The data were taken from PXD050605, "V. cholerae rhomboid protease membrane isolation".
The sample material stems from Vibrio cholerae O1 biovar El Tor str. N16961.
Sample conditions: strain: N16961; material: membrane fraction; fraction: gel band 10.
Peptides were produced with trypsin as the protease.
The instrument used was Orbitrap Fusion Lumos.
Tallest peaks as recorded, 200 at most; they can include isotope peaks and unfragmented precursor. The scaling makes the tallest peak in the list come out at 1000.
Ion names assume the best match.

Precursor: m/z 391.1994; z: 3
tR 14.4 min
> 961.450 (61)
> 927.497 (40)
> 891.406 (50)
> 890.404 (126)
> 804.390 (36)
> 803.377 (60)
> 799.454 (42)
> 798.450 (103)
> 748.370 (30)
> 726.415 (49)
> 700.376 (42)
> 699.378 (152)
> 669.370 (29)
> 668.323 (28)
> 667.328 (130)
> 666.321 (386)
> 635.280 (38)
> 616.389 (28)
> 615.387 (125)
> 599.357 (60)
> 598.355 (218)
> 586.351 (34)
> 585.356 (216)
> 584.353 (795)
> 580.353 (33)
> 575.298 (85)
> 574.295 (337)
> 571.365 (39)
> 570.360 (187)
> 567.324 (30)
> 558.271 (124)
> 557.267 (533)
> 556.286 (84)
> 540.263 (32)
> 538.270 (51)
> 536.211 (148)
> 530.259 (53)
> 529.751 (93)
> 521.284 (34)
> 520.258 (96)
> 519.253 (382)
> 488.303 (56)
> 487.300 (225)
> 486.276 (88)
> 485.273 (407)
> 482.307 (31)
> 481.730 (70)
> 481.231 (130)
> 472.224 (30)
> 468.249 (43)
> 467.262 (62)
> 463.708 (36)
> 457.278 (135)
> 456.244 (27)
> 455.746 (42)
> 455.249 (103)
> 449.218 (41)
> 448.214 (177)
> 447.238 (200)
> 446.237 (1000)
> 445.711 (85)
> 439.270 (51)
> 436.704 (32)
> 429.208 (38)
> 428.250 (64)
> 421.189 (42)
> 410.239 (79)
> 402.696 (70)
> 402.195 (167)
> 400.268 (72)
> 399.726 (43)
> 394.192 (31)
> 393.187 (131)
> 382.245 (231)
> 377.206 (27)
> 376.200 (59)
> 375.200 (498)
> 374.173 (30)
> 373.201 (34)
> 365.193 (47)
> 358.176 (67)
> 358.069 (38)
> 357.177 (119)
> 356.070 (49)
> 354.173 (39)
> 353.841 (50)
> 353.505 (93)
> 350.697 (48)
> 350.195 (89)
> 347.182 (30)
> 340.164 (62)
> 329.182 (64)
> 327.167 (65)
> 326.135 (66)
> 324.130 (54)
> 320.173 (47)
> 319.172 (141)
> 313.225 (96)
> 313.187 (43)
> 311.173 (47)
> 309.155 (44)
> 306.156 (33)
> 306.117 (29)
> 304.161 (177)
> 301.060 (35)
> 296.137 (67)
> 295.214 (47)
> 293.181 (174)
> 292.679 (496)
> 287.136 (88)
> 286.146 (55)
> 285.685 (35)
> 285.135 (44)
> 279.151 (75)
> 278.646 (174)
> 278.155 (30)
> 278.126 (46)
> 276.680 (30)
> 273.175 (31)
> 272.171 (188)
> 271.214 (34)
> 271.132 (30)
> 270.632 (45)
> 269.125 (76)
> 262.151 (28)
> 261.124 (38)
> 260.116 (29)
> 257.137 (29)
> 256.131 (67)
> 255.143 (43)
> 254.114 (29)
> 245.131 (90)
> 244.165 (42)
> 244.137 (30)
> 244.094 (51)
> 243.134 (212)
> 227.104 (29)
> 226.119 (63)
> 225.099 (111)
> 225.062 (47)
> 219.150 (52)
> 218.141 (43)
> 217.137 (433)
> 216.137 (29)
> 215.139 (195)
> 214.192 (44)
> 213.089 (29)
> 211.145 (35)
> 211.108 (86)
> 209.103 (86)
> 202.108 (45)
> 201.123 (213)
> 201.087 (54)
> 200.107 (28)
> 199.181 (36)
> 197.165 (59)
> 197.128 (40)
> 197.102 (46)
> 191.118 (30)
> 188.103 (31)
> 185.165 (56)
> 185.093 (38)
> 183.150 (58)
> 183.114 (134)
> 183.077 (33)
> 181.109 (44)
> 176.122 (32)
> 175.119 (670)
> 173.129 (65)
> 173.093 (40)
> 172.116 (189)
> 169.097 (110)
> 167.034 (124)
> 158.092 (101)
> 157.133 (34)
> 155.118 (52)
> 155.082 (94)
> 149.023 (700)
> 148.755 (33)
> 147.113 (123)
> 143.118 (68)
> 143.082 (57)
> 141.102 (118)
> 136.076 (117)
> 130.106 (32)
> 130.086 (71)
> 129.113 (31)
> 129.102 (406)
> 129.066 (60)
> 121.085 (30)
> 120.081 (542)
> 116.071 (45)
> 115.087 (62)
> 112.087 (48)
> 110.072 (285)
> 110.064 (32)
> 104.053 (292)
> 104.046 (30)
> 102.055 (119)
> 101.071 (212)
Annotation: y1 (175.119) | y2 (262.151) | y3 (319.172) | y4 (448.214) | y5 (519.253) | y6 (666.321) | y7 (803.377) | y7^2 (402.195) | y8 (890.404) | y8^2 (445.711) | y9 (961.450) | y9^2 (481.231) | y10^2 (529.751) | y10^3 (353.505) | b2 (211.145) | y1-17 (158.092) | y7-18^2 (393.187) | y8-18^2 (436.704) | y9-18^2 (472.224) | a2 (183.150) | int(PAS) (256.131) | int(ASH-18) (278.126) | int(ASH) (296.137) | imm(E) (102.055) | imm(H) (110.072) | imm(R-17) (112.087) | imm(F) (120.081) | imm(R) (129.113) | imm(F) 13C (121.085) | y1 13C (176.122) | int(PAS) 13C (257.137) | y3 13C (320.173) | y10^3 13C (353.841) | y10^3 13C2 (354.173) | y7^2 13C (402.696) | y4 13C (449.218) | y9^2 13C (481.730) | y5 13C (520.258) | y6 13C (667.328) | y8 13C (891.406)
Best candidate: LPASHFAEGSR - near certain, 99%
PTMs: none
Molecular formula: C51H78N16O16
Error: -1.5 ppm
Bond coverage: 10 of 10
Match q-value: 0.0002
Stretches of unproven order: none
Likely co-fragmented peptide: KIADGLQAAER [z=3] - y2 (304.161) | b3 (313.225) | y3 (375.200) | b4 (428.250) | y4 (446.237) | b5 (485.273) | y5 (574.295) | b6 (598.355) | b7 (726.415)